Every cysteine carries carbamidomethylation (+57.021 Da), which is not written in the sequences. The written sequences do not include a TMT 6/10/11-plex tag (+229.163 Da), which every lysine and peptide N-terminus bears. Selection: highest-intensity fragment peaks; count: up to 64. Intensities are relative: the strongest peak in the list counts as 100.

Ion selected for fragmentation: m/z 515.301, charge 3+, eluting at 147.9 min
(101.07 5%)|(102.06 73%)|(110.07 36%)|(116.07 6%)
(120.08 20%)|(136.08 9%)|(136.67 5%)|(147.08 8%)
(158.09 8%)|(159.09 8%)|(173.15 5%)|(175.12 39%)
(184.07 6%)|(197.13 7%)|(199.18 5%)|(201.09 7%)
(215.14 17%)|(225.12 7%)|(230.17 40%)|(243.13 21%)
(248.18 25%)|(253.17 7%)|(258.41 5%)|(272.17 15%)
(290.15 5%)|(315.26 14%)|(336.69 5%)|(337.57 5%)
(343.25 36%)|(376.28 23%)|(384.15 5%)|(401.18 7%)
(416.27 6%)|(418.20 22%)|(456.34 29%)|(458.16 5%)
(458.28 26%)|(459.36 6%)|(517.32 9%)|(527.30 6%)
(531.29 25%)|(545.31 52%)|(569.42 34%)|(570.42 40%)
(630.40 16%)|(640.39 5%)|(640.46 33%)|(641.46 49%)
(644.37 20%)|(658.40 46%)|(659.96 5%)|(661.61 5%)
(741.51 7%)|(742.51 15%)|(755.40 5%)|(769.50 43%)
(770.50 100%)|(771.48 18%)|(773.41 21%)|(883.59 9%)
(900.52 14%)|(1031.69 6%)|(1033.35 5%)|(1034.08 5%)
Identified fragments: imm E (102.06) | b3 (545.31) | b4 (658.40) | whole tag (230.17) | y1 (175.12) | b1 (343.25) | b2 (458.28) | y4 (531.29) | y3 (418.20) | y6 (773.41) | y5 (644.37) | b5 (771.48) | a4 (630.40) | b6 (900.52) | a1 (315.26) | a3 (517.32) | y1-NH3 (158.09) | y3-NH3 (401.18) | b3-H2O (527.30) | y6-H2O (755.40) | y2 (290.15) | imm Q (101.07) | b4-H2O (640.39)
Candidates, best first:
1. IDSLLELLQDR [near certain]
Calculated mass: 1542.8820 Da | Backbone bonds with an ion: 10 of 10 | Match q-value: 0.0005

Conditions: The material is from Mus musculus. Digest: trypsin. These are HCD spectra acquired on Q Exactive.